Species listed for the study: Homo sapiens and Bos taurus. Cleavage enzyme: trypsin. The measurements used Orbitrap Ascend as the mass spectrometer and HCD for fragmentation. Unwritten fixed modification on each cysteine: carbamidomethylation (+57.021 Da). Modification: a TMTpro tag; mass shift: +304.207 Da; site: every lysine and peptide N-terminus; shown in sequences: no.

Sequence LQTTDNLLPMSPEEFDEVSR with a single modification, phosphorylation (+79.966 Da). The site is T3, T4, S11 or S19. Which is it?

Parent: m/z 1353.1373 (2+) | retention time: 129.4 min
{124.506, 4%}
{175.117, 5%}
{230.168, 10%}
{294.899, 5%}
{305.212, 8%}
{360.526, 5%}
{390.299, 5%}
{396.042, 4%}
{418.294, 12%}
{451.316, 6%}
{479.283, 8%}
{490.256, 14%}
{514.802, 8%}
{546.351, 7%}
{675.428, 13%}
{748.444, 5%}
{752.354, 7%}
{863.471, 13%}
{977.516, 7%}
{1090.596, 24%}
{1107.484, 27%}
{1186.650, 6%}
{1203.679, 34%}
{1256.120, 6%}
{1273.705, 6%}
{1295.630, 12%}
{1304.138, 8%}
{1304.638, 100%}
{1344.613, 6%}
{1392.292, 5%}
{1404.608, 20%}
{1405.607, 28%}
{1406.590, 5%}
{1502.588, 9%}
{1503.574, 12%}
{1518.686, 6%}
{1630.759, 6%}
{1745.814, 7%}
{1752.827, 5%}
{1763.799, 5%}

b5 at 863.471, b7 at 1090.596 and b8 at 1203.679: consistent with S11, not with T4. S11 accounts for b5 at 863.471, b7 at 1090.596 and b8 at 1203.679, which T3 cannot do. S11 accounts for y4 at 490.256, y6 at 752.354 and y9 at 1107.484, which S19 cannot do. With the modification at S11, the peptide reads LQTTDNLLPMS[Phospho]PEEFDEVSR.

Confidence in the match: 0.99
Peak identities:
175.117: y1
305.212: intact tag
390.299: a1
418.294: b1
490.256: y4
546.351: b2
748.444: b4
752.354: y6
863.471: b5
977.516: b6
1090.596: b7
1107.484: y9
1186.650: b8-17
1203.679: b8
1304.138: precursor-98^2
1344.613: precursor-17^2
1404.608: y12-98
1405.607: y12-98 isotope
1630.759: y14-98